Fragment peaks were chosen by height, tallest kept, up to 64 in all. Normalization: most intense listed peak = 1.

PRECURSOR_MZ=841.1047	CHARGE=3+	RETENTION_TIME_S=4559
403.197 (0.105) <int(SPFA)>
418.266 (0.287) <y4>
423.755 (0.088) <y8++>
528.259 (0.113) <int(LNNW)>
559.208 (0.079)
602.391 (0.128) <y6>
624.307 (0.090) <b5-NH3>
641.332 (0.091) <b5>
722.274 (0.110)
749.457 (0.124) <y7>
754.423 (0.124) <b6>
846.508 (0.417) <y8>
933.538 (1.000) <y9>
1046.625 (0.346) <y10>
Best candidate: ILNNWIGGGSADNYISPFAITGLK
How sure: 0.90
Other contenders: none
Chemical formula: C116H177N29O34; Error: -3.6 ppm; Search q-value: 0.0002; From protein: 20S-pre-rRNA D-site endonuclease NOB1 (NOB1, Q08444); Protein's organism: Saccharomyces cerevisiae; Precursor neutral mass: 2520.292 Da; Residues whose order the peaks leave open: I1-W5, G7-Y14, A19-I20, T21-K24

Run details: Species sampled: Saccharomyces cerevisiae. Sample details: strain: BY4741; material: cells; genotype: ARD1-protein A tagged; treatment: bait Ard1p (NatA); extract: IgG affinity purification of translating ribosomes (sel-TRAP). The proteins were cleaved with trypsin. Instrument: Q Exactive, HCD.